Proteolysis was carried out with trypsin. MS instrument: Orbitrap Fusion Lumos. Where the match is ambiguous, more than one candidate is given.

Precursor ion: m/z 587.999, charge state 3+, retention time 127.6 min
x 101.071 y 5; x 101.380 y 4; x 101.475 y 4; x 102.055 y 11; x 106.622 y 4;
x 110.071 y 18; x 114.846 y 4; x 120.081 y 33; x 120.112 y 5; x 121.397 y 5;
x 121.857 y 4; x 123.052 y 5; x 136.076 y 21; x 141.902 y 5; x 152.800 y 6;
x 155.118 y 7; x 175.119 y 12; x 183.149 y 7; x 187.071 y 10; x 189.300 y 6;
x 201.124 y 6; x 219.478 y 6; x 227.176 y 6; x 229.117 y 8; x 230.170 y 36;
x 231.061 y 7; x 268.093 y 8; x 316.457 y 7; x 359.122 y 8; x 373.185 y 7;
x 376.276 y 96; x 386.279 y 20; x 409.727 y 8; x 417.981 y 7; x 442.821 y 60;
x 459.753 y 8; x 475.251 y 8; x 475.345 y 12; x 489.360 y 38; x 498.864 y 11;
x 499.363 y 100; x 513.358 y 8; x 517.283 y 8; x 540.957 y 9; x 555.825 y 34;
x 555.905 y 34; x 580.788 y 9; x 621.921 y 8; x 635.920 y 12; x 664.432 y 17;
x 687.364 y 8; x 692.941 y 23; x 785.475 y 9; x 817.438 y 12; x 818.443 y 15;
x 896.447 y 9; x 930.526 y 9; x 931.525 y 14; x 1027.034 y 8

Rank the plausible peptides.
* [+229.1629]-K[+229.1629]ALLLLC[+57.0215]GGEDD	very high

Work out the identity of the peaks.
ion	m/z
b5^2	499.363
b4^2	442.821
intact tag	230.170
b6^2	555.905
b9^2	692.941
b3^2	386.279
b8^2	664.432
b7^2	635.920
immonium E	102.055
internal-GGED	359.122
y2-18	231.061

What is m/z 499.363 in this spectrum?
m/z 499.363 represents b5^2, namely the first 5 residues (KALLL), charge 2+.

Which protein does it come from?
Annexin (ANXA5, A0ABI7XV86), residues 312 to 323.

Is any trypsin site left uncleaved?
Total missed: 1 (after K1).

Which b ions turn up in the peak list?
b3, b4, b5, b6, b7, b8 and b9.